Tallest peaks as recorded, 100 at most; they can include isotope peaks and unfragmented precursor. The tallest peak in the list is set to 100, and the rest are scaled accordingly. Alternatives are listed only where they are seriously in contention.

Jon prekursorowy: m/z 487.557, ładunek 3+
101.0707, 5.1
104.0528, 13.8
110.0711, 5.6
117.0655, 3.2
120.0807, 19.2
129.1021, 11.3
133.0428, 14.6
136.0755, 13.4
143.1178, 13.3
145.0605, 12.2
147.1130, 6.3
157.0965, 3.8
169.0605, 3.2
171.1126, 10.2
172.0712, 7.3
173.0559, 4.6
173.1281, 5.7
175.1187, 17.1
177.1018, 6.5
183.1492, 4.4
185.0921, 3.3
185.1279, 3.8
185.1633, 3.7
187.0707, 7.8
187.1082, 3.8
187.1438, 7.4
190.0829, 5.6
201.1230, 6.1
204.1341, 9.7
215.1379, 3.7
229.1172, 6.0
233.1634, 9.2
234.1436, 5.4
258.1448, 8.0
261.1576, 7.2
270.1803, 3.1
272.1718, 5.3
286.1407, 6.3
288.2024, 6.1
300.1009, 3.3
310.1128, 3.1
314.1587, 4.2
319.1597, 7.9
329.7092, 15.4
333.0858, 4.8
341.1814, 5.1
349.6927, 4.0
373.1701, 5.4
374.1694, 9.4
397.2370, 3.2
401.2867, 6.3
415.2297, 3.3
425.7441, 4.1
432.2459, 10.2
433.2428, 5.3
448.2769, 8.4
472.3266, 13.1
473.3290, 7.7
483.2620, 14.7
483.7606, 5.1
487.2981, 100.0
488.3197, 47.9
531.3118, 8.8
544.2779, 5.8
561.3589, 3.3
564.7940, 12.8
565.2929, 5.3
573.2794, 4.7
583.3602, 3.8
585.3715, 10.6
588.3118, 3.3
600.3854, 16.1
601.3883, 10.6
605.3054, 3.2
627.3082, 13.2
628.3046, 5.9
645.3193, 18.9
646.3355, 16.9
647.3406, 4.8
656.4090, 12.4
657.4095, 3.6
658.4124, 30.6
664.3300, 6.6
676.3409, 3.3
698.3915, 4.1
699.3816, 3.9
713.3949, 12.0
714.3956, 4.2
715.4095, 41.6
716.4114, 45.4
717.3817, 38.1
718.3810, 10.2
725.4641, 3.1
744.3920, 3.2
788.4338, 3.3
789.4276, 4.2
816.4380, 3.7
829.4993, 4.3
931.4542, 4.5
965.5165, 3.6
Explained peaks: 175.1187 y1, 272.1718 y2, 585.3715 y5, 656.4090 y6, 397.2370 y7^2, 425.7441 y8^2, 965.5165 y9, 483.2620 y9^2, 564.7940 y10^2, 173.0559 b2, 333.0858 b3, 145.0605 a2, 110.0711 imm H, 133.0428 imm C(cam), 136.0755 imm Y, 483.7606 y9^2+i, 565.2929 y10^2+i, 657.4095 y6+i
Hits:
* DGC[Carbamidomethyl]YN[Deamidated]GHASLLPR (99%)
Elemental formula: C61H93N19O21S | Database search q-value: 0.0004 | Precursor neutral mass: 1459.649 Da | Residues whose order the peaks leave open: D1-G2, S9-L11

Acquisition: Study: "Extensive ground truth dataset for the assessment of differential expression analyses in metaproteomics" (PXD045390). FASP (pure cultures, matrix 1) or S-Trap (matrices 2, 3) lysis and tryptic digestion, C18 desalting; peptides mixed at defined ratios; 1 µg on 75 cm C18 nanoLC, 140 min gradient, Orbitrap Exploris 480 DDA top15. Proteolysis was carried out with trypsin. Mass spectrometer: Orbitrap Exploris 480. Fragmentation method: HCD.